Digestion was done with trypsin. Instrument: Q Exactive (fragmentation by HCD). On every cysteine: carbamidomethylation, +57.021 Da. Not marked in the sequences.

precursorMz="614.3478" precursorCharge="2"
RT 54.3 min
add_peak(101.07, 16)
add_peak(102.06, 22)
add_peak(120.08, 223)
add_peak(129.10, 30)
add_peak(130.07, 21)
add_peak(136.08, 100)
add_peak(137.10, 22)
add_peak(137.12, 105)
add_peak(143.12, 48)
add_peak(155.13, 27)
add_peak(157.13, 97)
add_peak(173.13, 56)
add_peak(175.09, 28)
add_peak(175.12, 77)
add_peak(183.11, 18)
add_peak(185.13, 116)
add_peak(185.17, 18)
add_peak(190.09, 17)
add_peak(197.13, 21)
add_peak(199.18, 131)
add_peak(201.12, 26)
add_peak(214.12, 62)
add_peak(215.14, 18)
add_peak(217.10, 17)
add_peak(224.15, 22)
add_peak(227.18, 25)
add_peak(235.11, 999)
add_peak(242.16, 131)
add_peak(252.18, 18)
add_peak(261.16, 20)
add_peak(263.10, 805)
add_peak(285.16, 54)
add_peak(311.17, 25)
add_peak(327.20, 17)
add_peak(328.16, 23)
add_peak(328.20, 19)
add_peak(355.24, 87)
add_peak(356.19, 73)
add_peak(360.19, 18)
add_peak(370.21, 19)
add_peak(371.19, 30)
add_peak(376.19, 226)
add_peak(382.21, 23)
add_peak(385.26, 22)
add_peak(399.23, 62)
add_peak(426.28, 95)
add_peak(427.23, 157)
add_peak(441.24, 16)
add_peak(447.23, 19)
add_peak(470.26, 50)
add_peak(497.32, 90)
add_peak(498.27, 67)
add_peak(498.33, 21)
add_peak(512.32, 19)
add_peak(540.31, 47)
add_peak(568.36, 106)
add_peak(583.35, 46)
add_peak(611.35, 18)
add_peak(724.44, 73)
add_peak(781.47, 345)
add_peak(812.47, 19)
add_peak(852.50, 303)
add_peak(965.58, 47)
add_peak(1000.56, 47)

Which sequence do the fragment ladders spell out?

The neutral mass is 1226.681 Da for the 2+ precursor at m/z 614.3478.

With water plus a proton (19.018) as the starting point, the y ladder from the C-terminus reads:
y1 155.13: +136.11 = K(+8.01)
y2 242.16: +87.03 = S
y3 355.24: +113.08 = L/I
y4 426.28: +71.04 = A
y5 497.32: +71.04 = A
y6 568.36: +71.04 = A
y8 724.44: +156.08 = tentatively G + V, order unknown
y9 781.47: +57.03 = G
y10 852.50: +71.03 = A
y11 965.58: +113.08 = L/I
Last y -> MH+ (whole peptide): 262.11 = tentatively D + F, order unknown

Take a proton (1.007) as the start and read the b series from the N-terminus:
b2 263.10: +262.09 = tentatively D + F, or M + M, order unknown
b3 376.19: +113.09 = L/I
b4 447.23: +71.04 = A

These steps get as far as <gap 262.09>LAG<gap 156.08>AAALSK(+8), leaving the gaps open. L is written for L/I.

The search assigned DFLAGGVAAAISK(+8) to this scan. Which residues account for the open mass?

DF weighs 262.095, for the gap of 262.09.
GV weighs 156.090, for the gap of 156.08.
Calculated mass 1226.675 Da; observed 1226.681 Da.

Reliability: 0.99
Annotation: 235.11 = a2, 263.10 = b2, 781.47 = y9, 852.50 = y10, 376.19 = b3, 120.08 = immonium F, 242.16 = y2, 185.13 = int(LA), 568.36 = y6, 137.12 = y1-H2O, 157.13 = int(LA-CO), 426.28 = y4, 497.32 = y5, 355.24 = y3, 724.44 = y8, 214.12 = int(GGV), 173.13 = int(IS-CO), 285.16 = int(AGGV), 965.58 = y11, 155.13 = y1, 201.12 = int(IS), 224.15 = y2-H2O, 261.16 = int(FL), 447.23 = b4, 183.11 = int(IS-H2O), 327.20 = int(AAAI)